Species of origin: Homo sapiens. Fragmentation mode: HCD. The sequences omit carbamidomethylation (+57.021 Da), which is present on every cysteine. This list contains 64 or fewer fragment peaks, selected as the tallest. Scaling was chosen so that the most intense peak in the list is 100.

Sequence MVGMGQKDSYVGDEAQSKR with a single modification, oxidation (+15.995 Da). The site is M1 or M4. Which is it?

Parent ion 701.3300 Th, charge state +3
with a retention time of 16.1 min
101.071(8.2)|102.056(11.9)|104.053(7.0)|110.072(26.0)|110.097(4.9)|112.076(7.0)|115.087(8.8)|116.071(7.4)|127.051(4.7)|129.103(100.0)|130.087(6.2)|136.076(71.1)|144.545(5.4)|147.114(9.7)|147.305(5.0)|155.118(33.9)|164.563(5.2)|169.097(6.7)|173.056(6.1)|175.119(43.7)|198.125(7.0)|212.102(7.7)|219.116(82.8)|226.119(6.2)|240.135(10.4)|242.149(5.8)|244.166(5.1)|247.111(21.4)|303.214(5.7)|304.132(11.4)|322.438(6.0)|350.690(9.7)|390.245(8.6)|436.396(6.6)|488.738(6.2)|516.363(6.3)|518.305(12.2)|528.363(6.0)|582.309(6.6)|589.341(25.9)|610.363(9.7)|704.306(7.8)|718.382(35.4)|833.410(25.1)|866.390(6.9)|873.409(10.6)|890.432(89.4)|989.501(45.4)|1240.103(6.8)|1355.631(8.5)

When tested against b2 at 247.111 and b3 at 304.132, the placement at M1 holds and the placement at M4 does not. The modification is assigned to M1: M(+15.99)VGMGQKDSYVGDEAQSKR.

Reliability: 99%
Assigned peaks: y1 175.119 | y2 303.214 | y3 390.245 | y4 518.305 | y5 589.341 | y6 718.382 | y7 833.410 | y8 890.432 | y9 989.501 | b2 247.111 | b3 304.132 | y6-H2O++ 350.690 | y8-NH3 873.409 | b3-CH4SO 240.135 | a2 219.116 | int GD 173.056 | immonium Q 101.071 | immonium E 102.056 | immonium M 104.053 | immonium Y 136.076